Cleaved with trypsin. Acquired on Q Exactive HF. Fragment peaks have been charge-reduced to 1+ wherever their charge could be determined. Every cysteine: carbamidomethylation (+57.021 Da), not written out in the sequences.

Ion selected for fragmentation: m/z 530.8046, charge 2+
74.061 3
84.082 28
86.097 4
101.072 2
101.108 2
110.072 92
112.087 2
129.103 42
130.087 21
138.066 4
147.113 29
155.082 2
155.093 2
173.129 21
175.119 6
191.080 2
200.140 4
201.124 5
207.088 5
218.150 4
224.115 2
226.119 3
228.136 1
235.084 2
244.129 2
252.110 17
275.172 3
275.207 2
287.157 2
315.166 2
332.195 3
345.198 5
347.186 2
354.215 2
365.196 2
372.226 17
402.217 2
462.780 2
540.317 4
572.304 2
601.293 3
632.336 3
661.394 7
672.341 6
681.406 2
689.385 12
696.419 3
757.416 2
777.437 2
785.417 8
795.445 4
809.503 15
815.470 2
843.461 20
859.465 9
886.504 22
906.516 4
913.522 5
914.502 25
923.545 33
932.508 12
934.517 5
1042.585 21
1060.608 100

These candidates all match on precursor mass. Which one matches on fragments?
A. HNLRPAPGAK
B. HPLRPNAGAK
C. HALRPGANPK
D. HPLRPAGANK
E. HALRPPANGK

Candidate A.

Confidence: 0.99
Matched peaks: 84.082 is immonium K-NH3; 86.097 is immonium L/I; 101.108 is immonium K; 110.072 is immonium H; 112.087 is immonium R-NH3; 129.103 is y1-H2O+; 130.087 is y1-NH3+; 147.113 is y1+; 155.082 is int. PG; 200.140 is y2-H2O+; 201.124 is y2-NH3+; 218.150 is y2+; 224.115 is a2+; 226.119 is int. APG; 228.136 is int. NL; 235.084 is b2-NH3+; 252.110 is b2+; 275.172 is y3+; 345.198 is b6++; 347.186 is b3-H2O+; 354.215 is y4-H2O+; 365.196 is b3+; 372.226 is y4+; 540.317 is y6+; 661.394 is a6+; 689.385 is b6+; 696.419 is y7+; 809.503 is y8+; 815.470 is a8+; 843.461 is b8+; 886.504 is a9+; 906.516 is y9-NH3+; 914.502 is b9+; 923.545 is y9+; 1060.608 is prec+